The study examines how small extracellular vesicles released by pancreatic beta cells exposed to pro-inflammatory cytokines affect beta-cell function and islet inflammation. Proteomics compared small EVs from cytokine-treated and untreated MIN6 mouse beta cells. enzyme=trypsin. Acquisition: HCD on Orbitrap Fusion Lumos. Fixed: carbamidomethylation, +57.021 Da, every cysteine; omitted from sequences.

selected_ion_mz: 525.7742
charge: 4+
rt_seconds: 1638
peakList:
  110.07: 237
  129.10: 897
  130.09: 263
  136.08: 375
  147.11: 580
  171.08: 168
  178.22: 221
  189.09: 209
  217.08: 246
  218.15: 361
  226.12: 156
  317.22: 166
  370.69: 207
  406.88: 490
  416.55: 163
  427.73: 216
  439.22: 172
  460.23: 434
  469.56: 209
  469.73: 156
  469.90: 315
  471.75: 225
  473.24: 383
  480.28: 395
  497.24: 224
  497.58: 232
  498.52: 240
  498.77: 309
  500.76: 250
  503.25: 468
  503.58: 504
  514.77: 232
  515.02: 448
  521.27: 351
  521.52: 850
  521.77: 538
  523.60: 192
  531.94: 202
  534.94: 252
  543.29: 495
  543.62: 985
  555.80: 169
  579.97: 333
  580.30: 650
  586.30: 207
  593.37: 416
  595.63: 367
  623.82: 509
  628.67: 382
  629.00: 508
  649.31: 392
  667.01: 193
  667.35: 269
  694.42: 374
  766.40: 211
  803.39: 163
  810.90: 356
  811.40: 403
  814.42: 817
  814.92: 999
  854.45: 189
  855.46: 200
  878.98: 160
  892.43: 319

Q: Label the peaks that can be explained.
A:
* 814.92 = y14^2+ iso1
* 129.10 = y1-18
* 521.52 = precursor-17^4+
* 814.42 = y14^2+
* 147.11 = y1
* 521.77 = precursor-17^4+ iso1
* 623.82 = b11^2+
* 629.00 = y16^3+ iso1
* 543.29 = y14^3+
* 503.25 = b13^3+
* 593.37 = y5
* 811.40 = b14^2+ iso1
* 480.28 = y4
* 473.24 = b4
* 628.67 = y16^3+
* 136.08 = imm. Y
* 694.42 = y6
* 218.15 = y2
* 810.90 = b14^2+
* 521.27 = precursor-18^4+
* 892.43 = b15^2+
* 469.90 = b12^3+ iso1
* 667.35 = y17^3+ iso1
* 130.09 = y1-17
* 217.08 = b2
* 110.07 = imm. H
* 471.75 = y16^4+
* 427.73 = y7^2+
* 469.56 = b12^3+
* 189.09 = a2
* 855.46 = y7 iso1
* 667.01 = y17^3+
* 854.45 = y7
* 317.22 = y3
* 226.12 = int. QP

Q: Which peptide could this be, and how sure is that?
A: TDKQPAQRPSHCTIYVAK, high